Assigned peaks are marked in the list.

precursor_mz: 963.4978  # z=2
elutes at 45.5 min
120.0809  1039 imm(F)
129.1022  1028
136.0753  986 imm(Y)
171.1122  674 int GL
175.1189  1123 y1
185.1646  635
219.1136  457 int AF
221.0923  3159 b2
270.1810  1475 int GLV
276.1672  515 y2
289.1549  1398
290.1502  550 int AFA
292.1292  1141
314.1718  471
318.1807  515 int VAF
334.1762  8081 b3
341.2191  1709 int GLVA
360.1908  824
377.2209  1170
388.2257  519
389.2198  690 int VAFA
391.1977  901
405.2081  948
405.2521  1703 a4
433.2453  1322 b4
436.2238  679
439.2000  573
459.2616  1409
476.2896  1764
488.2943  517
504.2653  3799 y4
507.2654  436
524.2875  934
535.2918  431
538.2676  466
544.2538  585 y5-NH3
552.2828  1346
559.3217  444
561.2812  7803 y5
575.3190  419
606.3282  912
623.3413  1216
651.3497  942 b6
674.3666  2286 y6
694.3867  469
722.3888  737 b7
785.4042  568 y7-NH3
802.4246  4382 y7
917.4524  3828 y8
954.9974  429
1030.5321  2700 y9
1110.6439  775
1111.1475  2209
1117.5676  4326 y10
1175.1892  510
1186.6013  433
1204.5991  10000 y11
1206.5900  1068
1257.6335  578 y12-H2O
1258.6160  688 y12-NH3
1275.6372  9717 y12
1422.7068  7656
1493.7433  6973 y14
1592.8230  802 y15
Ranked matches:
* YGLVAFASSLDQIGPMTR (high)
PTMs: none | Molecular formula: C86H136N22O26S | Theoretical neutral mass: 1924.9717 Da | Mass error: +4.9 ppm | Bonds covered: 14 of 17 | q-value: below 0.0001 | Taxon: Akkermansia muciniphila | Observed mass: 1924.981 Da | Residues whose order the peaks leave open: Y1-G2, A5-F6, P15-M16

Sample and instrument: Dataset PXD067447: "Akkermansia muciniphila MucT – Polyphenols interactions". The sample is from Akkermansia muciniphila ATCC BAA-835. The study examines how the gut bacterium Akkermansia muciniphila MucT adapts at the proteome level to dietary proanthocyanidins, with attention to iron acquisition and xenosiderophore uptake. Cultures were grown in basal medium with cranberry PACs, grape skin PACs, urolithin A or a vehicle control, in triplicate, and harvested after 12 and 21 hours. Sample details: strain: MucT (ATCC BAA-835); material: cells; medium: basal medium; treatment: vehicle control; time: 12 h. Protein cleavage by trypsin. The instrument was Orbitrap Exploris 480, and the fragmentation method was HCD.